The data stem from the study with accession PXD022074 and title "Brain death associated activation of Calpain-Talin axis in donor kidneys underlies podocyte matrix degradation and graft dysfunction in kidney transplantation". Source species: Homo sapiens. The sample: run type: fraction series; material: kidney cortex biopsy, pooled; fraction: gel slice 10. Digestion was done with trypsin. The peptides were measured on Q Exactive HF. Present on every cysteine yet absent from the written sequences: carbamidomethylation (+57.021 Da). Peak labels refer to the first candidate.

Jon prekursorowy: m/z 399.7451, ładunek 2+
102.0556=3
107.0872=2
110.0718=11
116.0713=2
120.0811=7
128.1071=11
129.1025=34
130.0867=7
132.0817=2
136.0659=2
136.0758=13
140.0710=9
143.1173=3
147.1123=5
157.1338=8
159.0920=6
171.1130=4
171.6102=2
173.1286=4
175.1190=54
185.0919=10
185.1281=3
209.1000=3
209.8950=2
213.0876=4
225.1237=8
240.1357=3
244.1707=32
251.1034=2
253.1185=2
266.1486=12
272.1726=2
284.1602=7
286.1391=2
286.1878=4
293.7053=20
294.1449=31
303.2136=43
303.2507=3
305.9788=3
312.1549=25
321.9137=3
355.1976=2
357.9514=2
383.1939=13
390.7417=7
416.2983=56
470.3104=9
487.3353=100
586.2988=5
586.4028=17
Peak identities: 175.1190 -> y1 +R; 303.2136 -> y2 +K; 416.2983 -> y3 +L; 487.3353 -> y4 +A; 244.1707 -> y4(2+); 586.4028 -> y5 +V; 293.7053 -> y5(2+); 213.0876 -> b2 +(-17.03)-QT; 312.1549 -> b3 +V; 383.1939 -> b4 +A; 286.1878 -> y2-NH3; 470.3104 -> y4-NH3; 294.1449 -> b3-H2O; 185.0919 -> a2; 284.1602 -> a3; 355.1976 -> a4; 390.7417 -> precursor-H2O(2+); 143.1173 -> int(VA-CO); 157.1338 -> int(AL-CO); 171.1130 -> int(VA); 185.1281 -> int(AL)
Best hit: (-17.03)-QTVALKR
Conf.: 0.99
Elemental formula: C35H63N11O10; Backbone bonds with an ion: 5 of 6; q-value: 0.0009; Residues whose order the peaks leave open: Q1-T2